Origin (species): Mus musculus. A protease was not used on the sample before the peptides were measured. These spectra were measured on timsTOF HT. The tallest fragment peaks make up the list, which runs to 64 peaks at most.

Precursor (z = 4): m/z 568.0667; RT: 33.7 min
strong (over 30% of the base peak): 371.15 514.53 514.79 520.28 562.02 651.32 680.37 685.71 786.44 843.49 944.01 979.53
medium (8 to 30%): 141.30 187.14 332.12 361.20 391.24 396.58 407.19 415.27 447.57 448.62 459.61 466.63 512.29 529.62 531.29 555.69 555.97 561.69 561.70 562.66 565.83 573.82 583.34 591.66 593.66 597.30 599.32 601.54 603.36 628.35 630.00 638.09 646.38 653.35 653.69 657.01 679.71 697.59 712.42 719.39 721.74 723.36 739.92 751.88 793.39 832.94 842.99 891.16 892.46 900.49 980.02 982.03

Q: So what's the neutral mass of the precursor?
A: The calculation (m/z − 1.00728) × 4 returns 2268.238 Da.

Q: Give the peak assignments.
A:
187.14: a2
332.12: internal AME
371.15: internal PASD
391.24: y3
514.53: y19++++
514.79: y19++++ isotope
520.28: y4
651.32: y5
680.37: b7-H2O
685.71: y19+++
786.44: y14++
793.39: y7
842.99: y15++
843.49: y15++ isotope
892.46: y8
900.49: y16++
944.01: y17++
979.53: y18++

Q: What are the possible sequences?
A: TIPASDLPQVRAKVAAMEMLK (confidence 99%)